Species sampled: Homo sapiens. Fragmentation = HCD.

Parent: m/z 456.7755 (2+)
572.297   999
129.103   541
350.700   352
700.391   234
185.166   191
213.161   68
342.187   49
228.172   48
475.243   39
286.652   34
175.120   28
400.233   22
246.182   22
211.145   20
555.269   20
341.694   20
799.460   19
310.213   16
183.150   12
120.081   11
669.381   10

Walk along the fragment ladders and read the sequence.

Precursor m/z = 456.7755, charge = 2+, neutral mass = 911.536 Da.

Here is the y series, read from the C-terminus and starting from water plus a proton (19.018):
y1 175.120: +156.102 = R
y 475.243: +300.123 = maybe H + Y, or N + W; order not shown
y 572.297: +97.054 = P
y 700.391: +128.094 = K
y 799.460: +99.069 = V
From the last y ion to the intact peptide (MH+): 113.08 = L/I

Sequence with mass gaps: LVKP[gap 300.123]R. I and L are not distinguished.

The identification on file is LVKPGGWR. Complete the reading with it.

The gap of 300.123 is GGW, calculated 300.122.
The whole peptide comes to 911.534 Da, against 911.536 measured.

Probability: 99%
Peak identities: 175.120 y1, 185.166 a2, 211.145 b4-NH3^2, 213.161 b2, 228.172 int. VK, 286.652 y5^2, 342.187 y6-NH3^2, 350.700 y6^2, 400.233 y7^2, 475.243 y4, 555.269 y5-NH3, 572.297 y5, 700.391 y6, 799.460 y7